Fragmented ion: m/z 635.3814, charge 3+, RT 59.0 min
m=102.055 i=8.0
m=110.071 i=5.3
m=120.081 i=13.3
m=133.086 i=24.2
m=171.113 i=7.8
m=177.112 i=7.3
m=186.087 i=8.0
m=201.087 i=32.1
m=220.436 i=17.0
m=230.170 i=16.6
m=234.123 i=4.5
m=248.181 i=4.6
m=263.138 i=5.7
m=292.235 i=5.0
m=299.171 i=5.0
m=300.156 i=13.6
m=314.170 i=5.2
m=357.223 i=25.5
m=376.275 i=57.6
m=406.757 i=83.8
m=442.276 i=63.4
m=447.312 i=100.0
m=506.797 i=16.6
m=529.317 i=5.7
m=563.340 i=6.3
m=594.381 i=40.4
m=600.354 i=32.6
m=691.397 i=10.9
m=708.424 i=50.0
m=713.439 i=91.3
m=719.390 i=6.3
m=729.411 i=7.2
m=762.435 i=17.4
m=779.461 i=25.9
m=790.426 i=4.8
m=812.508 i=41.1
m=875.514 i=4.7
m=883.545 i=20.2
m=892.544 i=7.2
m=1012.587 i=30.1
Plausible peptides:
1) [TMT6plex]-AVEAIVAELANFAK[TMT6plex], probability 99%
Modifications: a TMT 6/10/11-plex tag on the N-terminus and a TMT 6/10/11-plex tag on K14 | Chemical formula: C82[13C]8H148N18[15N]2O24 | Theoretical neutral mass: 1903.1184 Da | Share of listed intensity explained: 69% | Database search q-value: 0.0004 | Protein: Chaperonin GroEL (groL, A0A6P1ZMB9) | Position in protein: 122-135 | Residues whose order the peaks leave open: A1-E3
Explained peaks:
y1: 376.28
y2: 447.31
y3: 594.38
y4: 708.42
y5: 779.46
y6: 892.54
b3: 529.32
b4: 600.35
b5: 713.44
b6: 812.51
b7: 883.55
b8: 1012.59
y4-NH3: 691.40
y5-NH3: 762.44
y6-NH3: 875.51
internal VA: 171.11
internal AN: 186.09
internal EA: 201.09
internal LAN: 299.17
internal VEA: 300.16
internal EAI: 314.17
immonium E: 102.06
immonium F: 120.08
whole tag: 230.17

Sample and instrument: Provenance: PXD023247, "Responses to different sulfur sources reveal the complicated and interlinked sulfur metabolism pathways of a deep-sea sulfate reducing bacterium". Material from Oceanidesulfovibrio marinus was analysed. Sample details: run type: fraction series; strain: CS1; material: cells. Protein cleavage by trypsin. Fragmentation was carried out by HCD, with Q Exactive Plus as the instrument.